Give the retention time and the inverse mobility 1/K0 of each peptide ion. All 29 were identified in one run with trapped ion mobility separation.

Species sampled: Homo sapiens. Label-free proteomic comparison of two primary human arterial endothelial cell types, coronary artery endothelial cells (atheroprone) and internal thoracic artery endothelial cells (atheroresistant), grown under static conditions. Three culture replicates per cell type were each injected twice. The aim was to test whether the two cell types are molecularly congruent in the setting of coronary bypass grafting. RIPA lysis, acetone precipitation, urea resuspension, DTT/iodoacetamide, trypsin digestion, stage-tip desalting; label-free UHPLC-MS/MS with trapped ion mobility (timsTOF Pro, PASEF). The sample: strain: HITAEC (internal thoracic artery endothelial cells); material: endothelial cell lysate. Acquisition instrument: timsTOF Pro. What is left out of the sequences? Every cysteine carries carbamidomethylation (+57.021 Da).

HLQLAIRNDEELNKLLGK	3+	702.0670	26.2	0.957
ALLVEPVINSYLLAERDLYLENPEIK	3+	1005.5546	44.0	1.114
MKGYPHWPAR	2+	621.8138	12.5	0.950
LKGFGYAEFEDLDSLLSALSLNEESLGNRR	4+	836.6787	46.6	1.055
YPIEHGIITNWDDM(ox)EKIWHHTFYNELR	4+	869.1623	30.9	1.049
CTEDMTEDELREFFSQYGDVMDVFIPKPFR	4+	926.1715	46.8	1.086
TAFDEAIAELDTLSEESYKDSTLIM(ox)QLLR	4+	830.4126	47.1	1.067
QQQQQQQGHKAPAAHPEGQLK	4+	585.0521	6.3	0.876
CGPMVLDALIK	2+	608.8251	32.1	0.926
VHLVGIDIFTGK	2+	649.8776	29.7	0.978
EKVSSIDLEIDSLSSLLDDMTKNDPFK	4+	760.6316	46.8	0.979
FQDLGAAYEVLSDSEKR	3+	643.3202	28.4	0.953
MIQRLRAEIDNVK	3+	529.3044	14.2	0.899
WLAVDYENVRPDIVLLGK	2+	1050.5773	36.1	1.251
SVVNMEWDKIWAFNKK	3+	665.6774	31.9	0.914
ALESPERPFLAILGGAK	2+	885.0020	33.0	1.140
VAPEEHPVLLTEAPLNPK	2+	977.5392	24.2	1.208
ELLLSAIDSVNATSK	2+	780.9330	30.6	1.071
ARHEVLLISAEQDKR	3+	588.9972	11.6	0.904
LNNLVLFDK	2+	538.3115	25.5	0.877
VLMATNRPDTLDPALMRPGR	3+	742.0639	22.7	0.998
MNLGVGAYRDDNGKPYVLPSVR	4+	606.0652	24.5	0.920
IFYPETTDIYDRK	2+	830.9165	21.2	1.109
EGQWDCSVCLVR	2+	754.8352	22.8	1.020
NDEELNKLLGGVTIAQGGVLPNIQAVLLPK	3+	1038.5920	45.7	1.112
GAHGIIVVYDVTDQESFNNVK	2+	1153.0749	27.4	1.258
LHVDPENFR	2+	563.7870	15.4	0.907
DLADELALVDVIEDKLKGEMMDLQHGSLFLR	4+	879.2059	47.0	1.098
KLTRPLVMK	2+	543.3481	9.4	0.909